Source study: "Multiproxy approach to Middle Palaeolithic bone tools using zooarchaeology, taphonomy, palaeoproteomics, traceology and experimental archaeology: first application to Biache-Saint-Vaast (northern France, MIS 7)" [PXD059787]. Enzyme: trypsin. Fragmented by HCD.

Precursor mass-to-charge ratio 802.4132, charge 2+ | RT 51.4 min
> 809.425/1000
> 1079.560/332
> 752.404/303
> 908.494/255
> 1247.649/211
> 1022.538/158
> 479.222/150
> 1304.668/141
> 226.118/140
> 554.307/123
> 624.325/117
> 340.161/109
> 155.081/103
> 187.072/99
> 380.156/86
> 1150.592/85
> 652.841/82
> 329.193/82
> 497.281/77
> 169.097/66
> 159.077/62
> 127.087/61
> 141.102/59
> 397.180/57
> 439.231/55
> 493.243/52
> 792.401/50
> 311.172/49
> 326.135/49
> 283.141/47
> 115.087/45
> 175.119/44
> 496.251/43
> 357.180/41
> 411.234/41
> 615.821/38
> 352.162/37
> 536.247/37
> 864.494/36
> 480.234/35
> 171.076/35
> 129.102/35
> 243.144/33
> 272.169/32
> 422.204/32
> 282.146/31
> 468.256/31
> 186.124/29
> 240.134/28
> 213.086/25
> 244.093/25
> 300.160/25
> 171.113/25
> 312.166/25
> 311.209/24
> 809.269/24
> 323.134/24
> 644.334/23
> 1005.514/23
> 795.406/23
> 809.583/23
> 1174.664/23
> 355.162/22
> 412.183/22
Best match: GEIGPAGNVGPTGPAGPR [secure]
Chemical formula: C68H110N22O23
Precursor mass error: +0.3 ppm
Bond coverage: 14 of 17
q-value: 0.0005
Precursor neutral mass: 1602.812 Da
Order not fixed by the main ion series: G1-E2, P11-T12, P14-A15
Peak annotations:
> 809.425/1000 <y9>
> 1079.560/332 <y12>
> 752.404/303 <y8>
> 908.494/255 <y10>
> 1247.649/211 <y14>
> 1022.538/158 <y11>
> 479.222/150 <unassigned>
> 1304.668/141 <y15>
> 226.118/140 <int. GPA>
> 554.307/123 <y6>
> 624.325/117 <y14++>
> 340.161/109 <int. PAGN>
> 155.081/103 <int. GP>
> 187.072/99 <b2>
> 380.156/86 <unassigned>
> 1150.592/85 <y13>
> 652.841/82 <y15++>
> 329.193/82 <y3>
> 497.281/77 <y5>
> 169.097/66 <int. PA>
> 159.077/62 <a2>
> 127.087/61 <int. GP-CO>
> 141.102/59 <int. PA-CO>
> 397.180/57 <unassigned>
> 439.231/55 <int. PAGNV>
> 493.243/52 <unassigned>
> 792.401/50 <y9-NH3>
> 311.172/49 <unassigned>
> 326.135/49 <unassigned>
> 283.141/47 <int. GPAG>
> 115.087/45 <unassigned>
> 175.119/44 <y1>
> 496.251/43 <int. PAGNVG>
> 357.180/41 <b4>
> 411.234/41 <unassigned>
> 615.821/38 <y14-NH3++>
> 352.162/37 <unassigned>
> 536.247/37 <unassigned>
> 864.494/36 <unassigned>
> 480.234/35 <unassigned>
> 171.076/35 <unassigned>
> 129.102/35 <unassigned>
> 243.144/33 <unassigned>
> 272.169/32 <y2>
> 422.204/32 <unassigned>
> 282.146/31 <b3-H2O>
> 468.256/31 <unassigned>
> 186.124/29 <unassigned>
> 240.134/28 <unassigned>
> 213.086/25 <unassigned>
> 244.093/25 <unassigned>
> 300.160/25 <b3>
> 171.113/25 <int. IG>
> 312.166/25 <y3-NH3>
> 311.209/24 <unassigned>
> 809.269/24 <unassigned>
> 323.134/24 <unassigned>
> 644.334/23 <y15-NH3++>
> 1005.514/23 <y11-NH3>
> 795.406/23 <b9>
> 809.583/23 <unassigned>
> 1174.664/23 <unassigned>
> 355.162/22 <unassigned>
> 412.183/22 <unassigned>